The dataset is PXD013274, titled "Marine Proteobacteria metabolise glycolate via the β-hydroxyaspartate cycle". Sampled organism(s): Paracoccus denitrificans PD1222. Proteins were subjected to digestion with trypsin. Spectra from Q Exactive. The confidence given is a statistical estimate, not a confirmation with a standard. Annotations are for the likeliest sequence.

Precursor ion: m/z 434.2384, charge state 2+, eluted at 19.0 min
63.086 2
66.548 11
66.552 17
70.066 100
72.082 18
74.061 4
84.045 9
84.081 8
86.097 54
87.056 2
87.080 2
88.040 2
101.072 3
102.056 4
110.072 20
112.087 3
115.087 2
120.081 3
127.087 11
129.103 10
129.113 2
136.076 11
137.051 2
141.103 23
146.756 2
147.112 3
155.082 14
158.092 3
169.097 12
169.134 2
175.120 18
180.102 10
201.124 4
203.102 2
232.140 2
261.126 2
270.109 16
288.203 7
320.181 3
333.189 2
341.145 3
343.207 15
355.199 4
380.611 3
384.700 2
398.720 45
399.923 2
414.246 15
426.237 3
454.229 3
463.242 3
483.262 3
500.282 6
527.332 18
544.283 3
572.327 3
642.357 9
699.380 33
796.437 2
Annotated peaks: y1 +R 175.120 | y3 +PA 343.207 | y4 +A 414.246 | y5 +L 527.332 | y6 +D 642.357 | y7 +G 699.380 | y8 +P 796.437 | y8(2+) 398.720 | b2 +AP 169.097 | b4 +GD 341.145 | b5 +L 454.229 | y1-NH3 158.092 | a2 141.103 | a5 426.237 | PG-CO internal 127.087 | PG internal 155.082 | PGD internal 270.109 | immonium P 70.066 | immonium L/I 86.097 | immonium D 88.040 | immonium R-NH3 112.087 | immonium R 129.113
What it could be:
1) APGDLAPAR (confidence 99%)
Modifications: none
Elemental formula: C37H62N12O12
Calculated mass: 866.4610 Da
Explained intensity: 67%
Residues whose order the peaks leave open: P7-A8